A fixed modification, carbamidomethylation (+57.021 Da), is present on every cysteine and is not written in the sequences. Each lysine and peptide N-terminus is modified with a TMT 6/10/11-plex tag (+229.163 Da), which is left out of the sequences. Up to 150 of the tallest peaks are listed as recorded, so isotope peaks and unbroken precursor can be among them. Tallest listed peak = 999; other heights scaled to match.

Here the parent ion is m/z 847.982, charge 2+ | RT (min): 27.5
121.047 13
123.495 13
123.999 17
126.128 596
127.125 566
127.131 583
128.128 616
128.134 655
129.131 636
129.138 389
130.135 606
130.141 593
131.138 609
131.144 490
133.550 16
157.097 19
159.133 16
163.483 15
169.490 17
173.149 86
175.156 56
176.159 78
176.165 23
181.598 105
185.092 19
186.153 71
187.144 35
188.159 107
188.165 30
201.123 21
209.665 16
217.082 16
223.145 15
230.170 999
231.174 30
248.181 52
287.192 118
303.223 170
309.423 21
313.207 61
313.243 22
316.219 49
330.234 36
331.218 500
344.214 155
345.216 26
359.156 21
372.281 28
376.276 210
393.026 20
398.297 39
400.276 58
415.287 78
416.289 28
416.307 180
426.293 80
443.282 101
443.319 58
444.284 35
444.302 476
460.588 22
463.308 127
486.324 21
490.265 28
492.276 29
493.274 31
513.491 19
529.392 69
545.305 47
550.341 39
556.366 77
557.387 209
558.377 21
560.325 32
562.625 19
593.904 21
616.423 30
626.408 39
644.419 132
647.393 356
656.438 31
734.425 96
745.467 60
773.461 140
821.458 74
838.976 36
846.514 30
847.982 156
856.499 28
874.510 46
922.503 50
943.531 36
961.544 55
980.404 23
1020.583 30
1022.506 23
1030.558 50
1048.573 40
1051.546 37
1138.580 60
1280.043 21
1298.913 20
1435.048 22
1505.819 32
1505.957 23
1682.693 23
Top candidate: TLLSETSSPSSK (prob. 99%)
PTMs: only the fixed ones | Molecular formula: C67[13C]8H129N15[15N]2O26 | Calculated monoisotopic mass: 1693.9504 Da | Explained intensity: 83% | Backbone bonds with an ion: 11 of 11 | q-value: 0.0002 | Protein's organism: Rattus norvegicus | Precursor neutral mass: 1693.949 Da | Residues the ladder does not order: none
Identified fragments:
- 126.13: reporter
- 127.13: reporter
- 127.13: reporter
- 128.13: reporter
- 128.13: reporter
- 129.13: reporter
- 129.14: reporter
- 130.14: reporter
- 130.14: reporter
- 131.14: reporter
- 131.14: reporter
- 157.10: internal SP-CO
- 185.09: internal SP
- 201.12: internal LS
- 217.08: internal SE
- 230.17: tag ion
- 231.17: tag ion isotope
- 303.22: a1
- 331.22: b1
- 359.16: internal SSPS
- 376.28: y1
- 416.31: a2
- 426.29: b2-H2O
- 444.30: b2
- 463.31: y2
- 529.39: a3
- 550.34: y3
- 557.39: b3
- 616.42: a4
- 626.41: b4-H2O
- 644.42: b4
- 647.39: y4
- 734.43: y5
- 745.47: a5
- 773.46: b5
- 821.46: y6
- 838.98: precursor-H2O++
- 846.51: a6
- 847.98: precursor++
- 856.50: b6-H2O
- 874.51: b6
- 922.50: y7
- 943.53: b7-H2O
- 961.54: b7
- 1020.58: a8
- 1030.56: b8-H2O
- 1048.57: b8
- 1051.55: y8
- 1138.58: y9

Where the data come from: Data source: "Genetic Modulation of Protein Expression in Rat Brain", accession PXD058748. Species of origin: Rattus norvegicus. The sample: material: whole brain. The proteins underwent trypsin digestion. How were the spectra acquired? On Orbitrap Fusion, using HCD.